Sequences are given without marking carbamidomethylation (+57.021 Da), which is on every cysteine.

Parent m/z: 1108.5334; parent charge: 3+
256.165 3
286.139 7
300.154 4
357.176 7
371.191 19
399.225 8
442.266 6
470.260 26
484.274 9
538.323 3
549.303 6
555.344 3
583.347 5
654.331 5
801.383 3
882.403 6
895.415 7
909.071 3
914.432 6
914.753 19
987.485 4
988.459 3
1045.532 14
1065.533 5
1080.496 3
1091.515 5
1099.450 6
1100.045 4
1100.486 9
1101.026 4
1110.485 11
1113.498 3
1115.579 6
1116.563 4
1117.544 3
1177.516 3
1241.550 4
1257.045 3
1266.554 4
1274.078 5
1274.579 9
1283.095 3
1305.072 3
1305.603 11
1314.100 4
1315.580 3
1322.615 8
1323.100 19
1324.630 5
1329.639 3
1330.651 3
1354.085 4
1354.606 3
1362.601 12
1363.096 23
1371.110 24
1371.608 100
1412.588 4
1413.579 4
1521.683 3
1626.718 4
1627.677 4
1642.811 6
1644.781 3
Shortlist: {"AIVDALPPPCESACSLPTDVDKWFHQQKN": 0.90}
Mods: only the fixed ones; Formula: C146H223N39O46S2; Calculated monoisotopic mass: 3322.5751 Da; Backbone bonds with an ion: 9 of 28; Organism: Mus musculus
Interpreted peaks: 286.139 internal VDA, 399.225 b4, 442.266 a5, 470.260 b5, 583.347 b6, 654.331 y5, 987.485 y7, 1115.579 y8, 1274.078 y21++, 1274.579 y21++ M+1, 1314.100 y22-NH3++, 1322.615 y22++, 1362.601 y23-NH3++, 1363.096 y23-NH3++ M+1, 1371.110 y23++, 1642.811 y13

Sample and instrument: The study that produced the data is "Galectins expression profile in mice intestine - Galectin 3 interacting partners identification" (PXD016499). The analysed material came from Mus musculus. Proteolysis: trypsin. The method of fragmentation was HCD.